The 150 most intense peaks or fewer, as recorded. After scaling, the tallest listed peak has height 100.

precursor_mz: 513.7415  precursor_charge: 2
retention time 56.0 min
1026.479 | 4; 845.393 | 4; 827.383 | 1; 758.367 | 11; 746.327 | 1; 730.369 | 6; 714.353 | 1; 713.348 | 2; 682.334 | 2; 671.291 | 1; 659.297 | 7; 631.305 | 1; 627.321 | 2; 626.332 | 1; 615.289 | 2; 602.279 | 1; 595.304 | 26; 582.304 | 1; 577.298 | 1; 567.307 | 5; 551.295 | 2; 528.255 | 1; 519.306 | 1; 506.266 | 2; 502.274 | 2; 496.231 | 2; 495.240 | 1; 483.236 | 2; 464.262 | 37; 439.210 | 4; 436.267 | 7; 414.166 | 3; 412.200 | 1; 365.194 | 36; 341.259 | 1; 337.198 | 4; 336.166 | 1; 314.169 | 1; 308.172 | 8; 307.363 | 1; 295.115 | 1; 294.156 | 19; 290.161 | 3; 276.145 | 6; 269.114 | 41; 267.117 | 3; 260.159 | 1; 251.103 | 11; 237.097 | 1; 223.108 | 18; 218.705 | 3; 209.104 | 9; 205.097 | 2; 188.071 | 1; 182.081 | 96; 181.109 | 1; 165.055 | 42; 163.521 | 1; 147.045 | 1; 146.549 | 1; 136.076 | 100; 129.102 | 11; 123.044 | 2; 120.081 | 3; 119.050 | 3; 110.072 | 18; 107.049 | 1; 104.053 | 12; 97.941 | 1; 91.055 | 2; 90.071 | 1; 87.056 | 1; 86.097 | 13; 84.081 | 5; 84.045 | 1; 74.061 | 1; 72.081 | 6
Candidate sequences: {"GVHAVMYSY": "99%"}
Modified residues: none
Elemental formula: C47H67N11O13S
Calculated mass: 1025.4641 Da
Mass error: +4.3 ppm
Intensity explained: 77%
Cleavages seen: 6 of 8
Protein match: Very long chain fatty acid elongase 6 (ELOVL6, Q9H5J4)
Position in protein: 172-180
Species: Homo sapiens
Neutral mass: 1025.468 Da
Residues whose order the peaks leave open: G1-H3
Peak assignments: 72.081 -> immonium V, 104.053 -> immonium M, 110.072 -> immonium H, 129.102 -> a2, 136.076 -> immonium Y, 181.109 -> internal HA-28, 182.081 -> y1, 209.104 -> internal HA, 251.103 -> y2-18, 269.114 -> y2, 276.145 -> b3-18, 294.156 -> b3, 308.172 -> internal VHA, 337.198 -> a4, 365.194 -> b4, 414.166 -> y3-18, 436.267 -> a5, 439.210 -> internal HAVM, 464.262 -> b5, 567.307 -> a6, 577.298 -> b6-18, 595.304 -> b6, 730.369 -> a7, 758.367 -> b7, 827.383 -> b8-18, 845.393 -> b8, 1026.479 -> prec

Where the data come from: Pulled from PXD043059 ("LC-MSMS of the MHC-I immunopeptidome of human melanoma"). Biological source: Homo sapiens. Experimental condition: extract: MHC class I immunoprecipitated peptides. The workflow contained no protease digestion step. Mass spectrometer used: orbitrap.